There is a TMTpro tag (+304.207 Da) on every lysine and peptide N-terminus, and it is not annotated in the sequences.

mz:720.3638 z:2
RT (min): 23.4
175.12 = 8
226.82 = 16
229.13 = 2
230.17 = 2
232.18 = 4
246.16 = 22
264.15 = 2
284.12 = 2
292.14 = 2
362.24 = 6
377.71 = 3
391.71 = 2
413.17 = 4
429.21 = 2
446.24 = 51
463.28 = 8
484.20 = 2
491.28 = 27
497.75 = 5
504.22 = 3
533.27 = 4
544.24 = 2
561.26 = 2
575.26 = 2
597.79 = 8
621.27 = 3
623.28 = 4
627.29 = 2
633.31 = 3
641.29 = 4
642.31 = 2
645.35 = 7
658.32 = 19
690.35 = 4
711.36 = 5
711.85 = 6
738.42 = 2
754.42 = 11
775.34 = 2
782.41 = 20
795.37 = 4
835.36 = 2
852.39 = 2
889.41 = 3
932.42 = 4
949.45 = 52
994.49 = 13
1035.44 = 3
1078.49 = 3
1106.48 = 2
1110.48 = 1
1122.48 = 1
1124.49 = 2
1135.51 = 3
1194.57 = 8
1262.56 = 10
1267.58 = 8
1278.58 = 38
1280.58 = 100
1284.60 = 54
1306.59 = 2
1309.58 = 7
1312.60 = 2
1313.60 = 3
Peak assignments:
  175.12 y1
  246.16 y2
  446.24 y4
  561.26 y5
  658.32 y6
  795.37 y7
  852.39 y8
  949.45 y9
  1078.49 y10
  362.24 b1
  491.28 b2
  645.35 b4
  782.41 b5
  391.71 b5 2+
  994.49 b7
  497.75 b7 2+
  533.27 b8 2+
  1194.57 b9
  597.79 b9 2+
  633.31 b10 2+
  229.13 y2-NH3
  429.21 y4-NH3
  544.24 y5-NH3
  641.29 y6-NH3
  932.42 y9-NH3
  463.28 a2
  754.42 a5
  711.36 prec-H2O 2+
  711.85 prec-NH3 2+
  284.12 internal EPG
  292.14 internal PGH
  413.17 internal PDAE
  484.20 internal PDAEA
  504.22 internal PGHPD
  575.26 internal PGHPDA
Sequences that fit:
  GEPGHPDAEAR [0.99]
Monoisotopic mass: 1438.7125 Da
Precursor error: +0.3 ppm
Explained intensity: 53%
Backbone bonds with an ion: 10 of 10
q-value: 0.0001
Precursor neutral mass: 1438.713 Da
Stretches of unproven order: none

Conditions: Digest: trypsin. The peptides were measured on Orbitrap Fusion Lumos.